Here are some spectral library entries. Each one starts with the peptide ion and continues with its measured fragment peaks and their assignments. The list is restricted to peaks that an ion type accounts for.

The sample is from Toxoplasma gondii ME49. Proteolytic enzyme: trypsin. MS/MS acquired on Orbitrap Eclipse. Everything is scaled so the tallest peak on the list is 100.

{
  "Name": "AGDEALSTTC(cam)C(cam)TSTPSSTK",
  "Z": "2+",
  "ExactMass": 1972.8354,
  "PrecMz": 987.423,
  "data": [[201.086,9.7,"internal EA"],[244.092,19.4,"b3"],[245.076,10.1,"internal DE"],[302.098,8.3,"internal GDE"],[316.114,17.5,"internal DEA"],[335.193,9.7,"y3"],[345.139,8.3,"a4"],[355.124,10.8,"b4-H2O"],[373.135,19.8,"b4"],[422.224,6.4,"y4"],[426.162,10.0,"b5-H2O"],[444.173,21.7,"b5"],[501.267,7.9,"y5-H2O"],[519.278,100.0,"y5"],[557.260,7.9,"b6"],[620.326,18.4,"y6"],[707.359,15.8,"y7"],[808.406,14.4,"y8"],[968.435,17.5,"y9"],[1128.468,21.9,"y10"],[1229.516,28.2,"y11"],[1330.564,30.7,"y12"],[1399.581,7.0,"y13-H2O"],[1417.595,61.3,"y13"],[1530.679,17.6,"y14"]]
}
ID confidence: 99%

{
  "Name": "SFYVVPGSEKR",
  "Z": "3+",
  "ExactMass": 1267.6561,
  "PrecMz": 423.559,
  "data": [[120.080,62.4,"immonium F"],[136.075,65.1,"immonium Y"],[155.081,6.2,"internal PG"],[175.119,23.5,"y1"],[207.113,100.0,"a2"],[235.110,9.4,"b2"],[235.144,45.7,"internal YV-CO"],[263.139,31.7,"internal YV"],[303.215,12.3,"y2"],[337.186,40.5,"y6++"],[576.313,24.2,"y5"],[673.366,86.0,"y6"],[772.433,12.4,"y7"]]
}
ID confidence: 99%

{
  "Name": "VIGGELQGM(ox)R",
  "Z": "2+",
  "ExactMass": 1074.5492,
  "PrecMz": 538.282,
  "data": [[86.096,48.8,"immonium L/I"],[175.119,7.4,"y1"],[185.164,77.8,"a2"],[213.159,16.7,"b2"],[379.172,7.4,"y3"],[507.233,5.5,"y4"],[556.323,7.7,"y5-CH4SO"],[620.317,10.6,"y5"],[799.406,95.2,"y8-CH4SO"],[806.390,8.2,"y7"],[863.404,100.0,"y8"],[976.480,4.5,"y9"]]
}
ID confidence: 99%

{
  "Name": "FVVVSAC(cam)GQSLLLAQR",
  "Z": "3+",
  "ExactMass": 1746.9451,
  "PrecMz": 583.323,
  "data": [[120.081,42.2,"immonium F"],[133.042,15.6,"immonium C(cam)"],[171.149,9.8,"internal VV-CO"],[175.119,21.6,"y1"],[199.144,11.1,"internal VV"],[199.181,7.3,"internal LL-CO"],[200.103,4.9,"internal AQ"],[219.149,66.9,"a2"],[227.175,7.8,"internal LL"],[247.144,62.4,"b2"],[286.151,6.1,"y2-NH3"],[303.178,12.0,"y2"],[319.108,5.5,"internal SAC(cam)"],[346.119,9.4,"internal C(cam)GQ"],[346.213,26.3,"b3"],[374.216,56.5,"y3"],[445.278,9.6,"b4"],[470.275,4.9,"y4-NH3"],[487.300,81.4,"y4"],[600.385,100.0,"y5"],[713.469,31.8,"y6"],[763.383,4.9,"b7"],[800.500,58.0,"y7"],[928.562,8.1,"y8"],[985.580,27.3,"y9"],[1017.486,10.6,"b10-H2O"],[1035.506,6.1,"b10"],[1145.612,9.4,"y10"],[1216.644,4.9,"y11"],[1217.653,5.1,"y11 isotope"],[1303.678,8.1,"y12"]]
}
ID confidence: 99%